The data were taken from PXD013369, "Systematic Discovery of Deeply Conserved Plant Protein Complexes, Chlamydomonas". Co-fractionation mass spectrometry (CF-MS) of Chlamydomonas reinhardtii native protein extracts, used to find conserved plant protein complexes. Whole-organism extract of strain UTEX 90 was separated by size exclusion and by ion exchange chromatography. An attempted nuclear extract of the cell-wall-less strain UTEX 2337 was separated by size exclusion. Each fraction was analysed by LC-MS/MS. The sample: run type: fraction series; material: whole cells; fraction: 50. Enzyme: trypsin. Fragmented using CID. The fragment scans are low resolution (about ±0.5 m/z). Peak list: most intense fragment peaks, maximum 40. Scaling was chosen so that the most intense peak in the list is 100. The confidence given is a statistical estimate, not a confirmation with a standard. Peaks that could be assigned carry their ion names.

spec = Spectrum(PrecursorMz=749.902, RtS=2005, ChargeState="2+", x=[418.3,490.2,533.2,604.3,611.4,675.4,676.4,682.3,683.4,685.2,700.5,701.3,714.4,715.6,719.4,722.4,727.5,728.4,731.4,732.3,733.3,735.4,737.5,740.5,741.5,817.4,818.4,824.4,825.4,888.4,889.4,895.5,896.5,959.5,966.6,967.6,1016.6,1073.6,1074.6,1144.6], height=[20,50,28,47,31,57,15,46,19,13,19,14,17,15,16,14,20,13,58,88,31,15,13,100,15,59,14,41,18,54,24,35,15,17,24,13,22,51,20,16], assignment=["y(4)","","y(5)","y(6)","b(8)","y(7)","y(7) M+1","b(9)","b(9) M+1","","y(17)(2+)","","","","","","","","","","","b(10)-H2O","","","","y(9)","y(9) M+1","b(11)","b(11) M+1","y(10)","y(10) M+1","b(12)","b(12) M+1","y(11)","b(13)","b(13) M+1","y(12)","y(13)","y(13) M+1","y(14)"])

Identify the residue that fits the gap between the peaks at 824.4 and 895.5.
Peak-to-peak difference 71.1; matches alanine (A), residue mass 71.0.

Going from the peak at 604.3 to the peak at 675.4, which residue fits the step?
Gap 71.1: alanine (A), residue mass 71.0.

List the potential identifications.
VLAAAGGAAAAAADTAAR
Match confidence: very strong